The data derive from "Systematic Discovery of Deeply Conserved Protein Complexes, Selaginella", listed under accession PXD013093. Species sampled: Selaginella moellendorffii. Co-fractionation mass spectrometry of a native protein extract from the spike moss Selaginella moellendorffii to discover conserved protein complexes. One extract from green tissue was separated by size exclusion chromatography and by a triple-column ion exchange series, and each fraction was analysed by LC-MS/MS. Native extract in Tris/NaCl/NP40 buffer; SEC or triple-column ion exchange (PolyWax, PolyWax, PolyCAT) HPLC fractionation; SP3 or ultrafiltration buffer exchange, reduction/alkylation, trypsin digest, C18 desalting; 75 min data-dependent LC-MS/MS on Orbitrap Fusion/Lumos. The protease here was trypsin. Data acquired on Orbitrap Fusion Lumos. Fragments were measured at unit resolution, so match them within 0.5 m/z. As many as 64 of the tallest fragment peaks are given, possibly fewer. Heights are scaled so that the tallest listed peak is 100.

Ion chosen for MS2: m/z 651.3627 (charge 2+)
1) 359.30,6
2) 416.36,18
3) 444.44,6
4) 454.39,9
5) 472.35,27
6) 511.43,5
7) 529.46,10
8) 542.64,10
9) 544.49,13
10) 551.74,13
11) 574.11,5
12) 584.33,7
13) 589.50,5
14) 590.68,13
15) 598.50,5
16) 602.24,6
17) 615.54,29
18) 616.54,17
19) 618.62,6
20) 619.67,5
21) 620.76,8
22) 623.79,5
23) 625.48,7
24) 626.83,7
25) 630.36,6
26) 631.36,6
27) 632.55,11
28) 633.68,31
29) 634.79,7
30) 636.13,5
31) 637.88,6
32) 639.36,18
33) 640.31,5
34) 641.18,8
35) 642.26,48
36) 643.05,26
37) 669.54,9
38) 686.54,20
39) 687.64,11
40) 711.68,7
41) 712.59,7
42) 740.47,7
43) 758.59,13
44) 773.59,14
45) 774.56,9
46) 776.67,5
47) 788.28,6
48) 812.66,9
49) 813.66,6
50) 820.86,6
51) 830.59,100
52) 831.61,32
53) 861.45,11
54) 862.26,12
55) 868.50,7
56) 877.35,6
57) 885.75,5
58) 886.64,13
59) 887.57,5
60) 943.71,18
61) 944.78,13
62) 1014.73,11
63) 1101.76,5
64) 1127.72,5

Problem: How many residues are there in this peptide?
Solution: Residues: 14.

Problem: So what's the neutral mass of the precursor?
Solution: 1300.711 Da. Working: subtract the proton mass 1.00728 from the m/z, then multiply by 2.

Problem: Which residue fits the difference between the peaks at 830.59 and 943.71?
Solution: Difference 113.12, in line with leucine or isoleucine (L/I) (residue mass 113.08).

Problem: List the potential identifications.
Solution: VTSAIGSAAQGALR [99%]

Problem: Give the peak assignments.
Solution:
y4 416.36
y5 544.49
y6 615.54
y7 686.54
y8 773.59
y9 830.59
y10 943.71
y12 1101.76
y12^2 551.74
b5 472.35
b6 529.46
b7 616.54
b9 758.59
b10 886.64
b13 1127.72
y12-H2O^2 542.64
b5-H2O 454.39
b6-H2O 511.43
b9-H2O 740.47
a5 444.44
b8-H2O or y7-NH3 669.54
y11 or b12 1014.73
precursor-H2O^2 642.26
y7+i 687.64
y8+i 774.56
y9+i 831.61
b10+i 887.57
y10+i 944.78

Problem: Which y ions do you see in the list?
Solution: y4, y5, y6, y7, y8, y9, y10 and y12.

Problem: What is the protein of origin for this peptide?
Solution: Uncharacterized protein (SELMODRAFT_167519, D8R2X3), residues 454 to 467.

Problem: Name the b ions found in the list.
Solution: b5, b6, b7, b9, b10 and b13.